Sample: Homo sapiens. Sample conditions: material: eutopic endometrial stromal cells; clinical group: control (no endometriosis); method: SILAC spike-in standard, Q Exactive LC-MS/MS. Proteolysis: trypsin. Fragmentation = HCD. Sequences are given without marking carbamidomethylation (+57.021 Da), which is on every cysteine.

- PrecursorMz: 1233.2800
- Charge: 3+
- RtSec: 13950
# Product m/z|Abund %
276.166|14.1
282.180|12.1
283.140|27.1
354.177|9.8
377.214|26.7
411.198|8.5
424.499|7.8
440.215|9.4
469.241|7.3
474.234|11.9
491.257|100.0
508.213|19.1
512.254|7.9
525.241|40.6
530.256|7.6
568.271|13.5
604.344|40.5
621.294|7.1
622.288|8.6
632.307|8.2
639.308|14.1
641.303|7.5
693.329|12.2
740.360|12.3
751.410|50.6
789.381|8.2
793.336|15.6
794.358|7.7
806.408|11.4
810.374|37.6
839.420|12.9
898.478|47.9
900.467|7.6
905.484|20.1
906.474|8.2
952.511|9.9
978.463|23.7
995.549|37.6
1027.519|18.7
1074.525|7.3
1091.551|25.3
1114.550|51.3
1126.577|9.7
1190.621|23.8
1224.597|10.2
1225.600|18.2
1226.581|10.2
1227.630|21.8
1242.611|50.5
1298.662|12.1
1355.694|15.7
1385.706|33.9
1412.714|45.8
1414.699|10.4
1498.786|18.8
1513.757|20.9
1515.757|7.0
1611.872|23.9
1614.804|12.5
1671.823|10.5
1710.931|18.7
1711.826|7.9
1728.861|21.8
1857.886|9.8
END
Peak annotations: 276.166 y2, 377.214 y3, 491.257 y4, 604.344 y5, 751.410 y6, 898.478 y7, 1027.519 y8, 1114.550 y9, 1242.611 y10, 1355.694 y11, 1412.714 y12, 1513.757 y13, 1614.804 y14, 1671.823 y15, 1728.861 y16, 1857.886 y17, 440.215 b5, 568.271 b6, 639.308 b7, 810.374 b9, 978.463 b11, 1091.551 b12, 1190.621 b13, 474.234 y4-17, 1224.597 y10-18, 1711.826 y16-17, 621.294 b7-18, 622.288 b7-17, 1074.525 b12-17, 282.180 int PAL, 283.140 int PGQ, 354.177 int PGQA, 411.198 int PGQAG, 525.241 int PGQAGN, 1225.600 y10-18 13C
Best candidate: VGEPGQAGNPALVSAYGTGLEGGTTGIQSEFFINTTR at M+1 90%
Modifications: none; Molecular formula: C161H250N44O56; Share of listed intensity explained: 68%; Backbone bonds with an ion: 23 of 36; Protein: Filamin-B (FLNB, O75369); Species: Homo sapiens; Precursor neutral mass: 3696.818 Da (M+1 peak)